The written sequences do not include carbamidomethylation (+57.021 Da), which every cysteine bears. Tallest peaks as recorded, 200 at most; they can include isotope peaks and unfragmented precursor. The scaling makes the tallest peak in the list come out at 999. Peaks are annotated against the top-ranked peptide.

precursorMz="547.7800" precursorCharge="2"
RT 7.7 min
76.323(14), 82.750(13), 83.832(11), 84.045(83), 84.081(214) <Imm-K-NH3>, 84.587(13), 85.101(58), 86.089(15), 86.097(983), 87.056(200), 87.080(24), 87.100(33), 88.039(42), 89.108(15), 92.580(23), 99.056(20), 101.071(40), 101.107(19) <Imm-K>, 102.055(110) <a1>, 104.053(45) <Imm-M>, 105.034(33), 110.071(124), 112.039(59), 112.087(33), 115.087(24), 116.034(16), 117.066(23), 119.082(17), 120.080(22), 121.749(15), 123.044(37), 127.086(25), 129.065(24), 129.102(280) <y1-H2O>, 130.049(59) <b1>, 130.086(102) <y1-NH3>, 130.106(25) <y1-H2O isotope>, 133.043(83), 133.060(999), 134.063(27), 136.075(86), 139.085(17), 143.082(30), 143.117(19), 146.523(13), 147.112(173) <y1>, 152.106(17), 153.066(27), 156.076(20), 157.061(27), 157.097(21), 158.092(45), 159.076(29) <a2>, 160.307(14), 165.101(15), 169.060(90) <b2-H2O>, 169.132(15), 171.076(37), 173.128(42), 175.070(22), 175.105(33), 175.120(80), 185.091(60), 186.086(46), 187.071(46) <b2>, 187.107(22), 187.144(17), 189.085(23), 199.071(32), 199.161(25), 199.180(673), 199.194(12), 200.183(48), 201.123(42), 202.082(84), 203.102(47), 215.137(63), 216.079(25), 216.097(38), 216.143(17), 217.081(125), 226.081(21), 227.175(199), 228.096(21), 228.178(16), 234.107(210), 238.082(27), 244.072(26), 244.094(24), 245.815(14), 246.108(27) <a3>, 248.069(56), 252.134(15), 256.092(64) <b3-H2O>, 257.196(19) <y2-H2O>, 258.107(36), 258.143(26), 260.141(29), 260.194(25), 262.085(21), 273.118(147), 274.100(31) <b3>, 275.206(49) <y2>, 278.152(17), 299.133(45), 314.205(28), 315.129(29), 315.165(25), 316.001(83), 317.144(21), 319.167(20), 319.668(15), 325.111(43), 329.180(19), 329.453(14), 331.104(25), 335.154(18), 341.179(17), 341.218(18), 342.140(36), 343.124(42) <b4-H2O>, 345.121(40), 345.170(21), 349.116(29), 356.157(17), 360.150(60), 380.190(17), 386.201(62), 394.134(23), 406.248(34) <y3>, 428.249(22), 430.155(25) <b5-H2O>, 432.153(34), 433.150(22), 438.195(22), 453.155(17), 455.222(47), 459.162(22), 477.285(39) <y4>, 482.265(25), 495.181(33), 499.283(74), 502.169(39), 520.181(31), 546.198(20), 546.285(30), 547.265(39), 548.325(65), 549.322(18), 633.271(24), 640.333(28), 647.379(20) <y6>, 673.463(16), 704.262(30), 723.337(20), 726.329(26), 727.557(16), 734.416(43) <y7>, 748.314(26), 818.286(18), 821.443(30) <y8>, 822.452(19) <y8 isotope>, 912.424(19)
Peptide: [+42.0106]-SGSSSVAAMKK (prob. 0.90)
Mods: acetylation on the N-terminus; Error: +1.5 ppm; Share of listed intensity explained: 18%; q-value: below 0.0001; Source protein: Guanine nucleotide-binding protein G(I)/G(S)/G(O) subunit gamma-5 (GNG5, P63218); Observed mass: 1093.545 Da; Residues whose order the peaks leave open: V6-A7

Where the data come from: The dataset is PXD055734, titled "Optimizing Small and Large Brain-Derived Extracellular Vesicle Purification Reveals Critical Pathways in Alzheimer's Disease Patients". The sample material stems from Homo sapiens. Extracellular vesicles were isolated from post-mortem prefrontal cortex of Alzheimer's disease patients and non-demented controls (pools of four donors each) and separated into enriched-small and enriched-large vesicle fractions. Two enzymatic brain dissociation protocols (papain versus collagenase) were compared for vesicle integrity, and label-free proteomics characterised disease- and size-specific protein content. Sample conditions: material: brain-derived extracellular vesicles (prefrontal cortex, post-mortem); clinical group: Alzheimer's disease; extract: enriched-large extracellular vesicles; brain dissociation enzyme: collagenase. Proteins were cut into peptides with trypsin. The mass spectrometer used was Q Exactive, with HCD as the fragmentation method.